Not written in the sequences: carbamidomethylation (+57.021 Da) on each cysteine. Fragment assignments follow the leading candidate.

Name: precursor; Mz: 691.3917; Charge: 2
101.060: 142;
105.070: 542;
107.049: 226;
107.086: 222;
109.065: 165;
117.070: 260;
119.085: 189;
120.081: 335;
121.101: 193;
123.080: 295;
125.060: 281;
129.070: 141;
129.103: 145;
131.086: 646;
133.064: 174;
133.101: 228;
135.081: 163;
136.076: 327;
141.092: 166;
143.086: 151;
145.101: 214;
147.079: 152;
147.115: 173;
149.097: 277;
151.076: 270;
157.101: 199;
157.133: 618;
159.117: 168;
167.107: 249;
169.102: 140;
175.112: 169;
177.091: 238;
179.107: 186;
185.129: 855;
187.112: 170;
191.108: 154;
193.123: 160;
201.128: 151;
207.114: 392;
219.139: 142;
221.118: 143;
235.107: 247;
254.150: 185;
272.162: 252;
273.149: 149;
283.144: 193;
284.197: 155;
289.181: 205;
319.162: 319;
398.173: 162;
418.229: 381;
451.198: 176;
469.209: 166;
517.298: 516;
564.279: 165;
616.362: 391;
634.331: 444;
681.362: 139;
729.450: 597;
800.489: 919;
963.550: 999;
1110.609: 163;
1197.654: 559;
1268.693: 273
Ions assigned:
y1 +K: 147.115
y3 +GD: 319.162
y4 +V: 418.229
y5 +V: 517.298
y6 +V: 616.362
y7 +L: 729.450
y8 +A: 800.489
y9 +Y: 963.550
y10 +F: 1110.609
y11 +S: 1197.654
y12 +A: 1268.693
b2 +IA: 185.129
b3 +S: 272.162
y1-18: 129.103
b3-18: 254.150
b5-18: 564.279
a2: 157.133
int. SF-28: 207.114
int. SF: 235.107
int. ALV: 284.197
int. SFY: 398.173
int. ASFY: 469.209
immonium F: 120.081
immonium Y: 136.076
First choice: IASFYALVVVGDK
Chance of being right: 0.99
Modified residues: none; Formula: C66H104N14O18; Precursor error: +2.6 ppm; Share of listed intensity explained: 52%; Cleavages seen: 11 of 12; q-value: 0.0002; Neutral mass: 1380.769 Da

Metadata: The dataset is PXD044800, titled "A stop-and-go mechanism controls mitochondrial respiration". Origin (species): Saccharomyces cerevisiae. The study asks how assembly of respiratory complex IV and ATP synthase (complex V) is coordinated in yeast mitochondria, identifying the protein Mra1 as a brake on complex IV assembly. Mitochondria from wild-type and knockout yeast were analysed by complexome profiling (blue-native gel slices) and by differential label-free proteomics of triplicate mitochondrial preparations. The sample: material: mitochondria. The enzyme used for digestion was trypsin. For these measurements the instrument was Orbitrap Exploris 480.